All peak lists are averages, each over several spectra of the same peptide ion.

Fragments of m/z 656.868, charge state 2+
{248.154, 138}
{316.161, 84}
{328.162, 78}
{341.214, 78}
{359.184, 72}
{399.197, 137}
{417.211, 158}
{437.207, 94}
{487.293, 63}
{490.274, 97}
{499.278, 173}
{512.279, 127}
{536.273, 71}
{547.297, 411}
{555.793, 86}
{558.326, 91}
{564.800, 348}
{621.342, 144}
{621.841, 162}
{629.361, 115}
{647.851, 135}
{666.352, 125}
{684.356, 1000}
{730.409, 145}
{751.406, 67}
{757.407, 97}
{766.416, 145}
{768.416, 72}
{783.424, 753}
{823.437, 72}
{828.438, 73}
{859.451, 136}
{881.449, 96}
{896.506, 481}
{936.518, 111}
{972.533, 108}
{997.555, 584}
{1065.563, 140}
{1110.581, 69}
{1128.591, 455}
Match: ALMTLVHGLETK (near certain)
Formula: C58H101N15O17S; Cleavages seen: 10 of 11
Annotation:
248.154 → y2
316.161 → b3
359.184 → y3-H2O
399.197 → b4-H2O
417.211 → b4
437.207 → internal HGLE
490.274 → y4
499.278 → y9 2+
512.279 → b5-H2O
547.297 → y5
555.793 → y10-H2O 2+
564.800 → y10 2+
621.342 → y11 2+
621.841 → y11 2+ M+1
629.361 → b6
647.851 → prec-H2O 2+
666.352 → y6-H2O
684.356 → y6
766.416 → b7
783.424 → y7
823.437 → b8
896.506 → y8
936.518 → b9
997.555 → y9
1065.563 → b10
1110.581 → y10-H2O
1128.591 → y10

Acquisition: Organism: Zea mays. Fragmentation type: CID.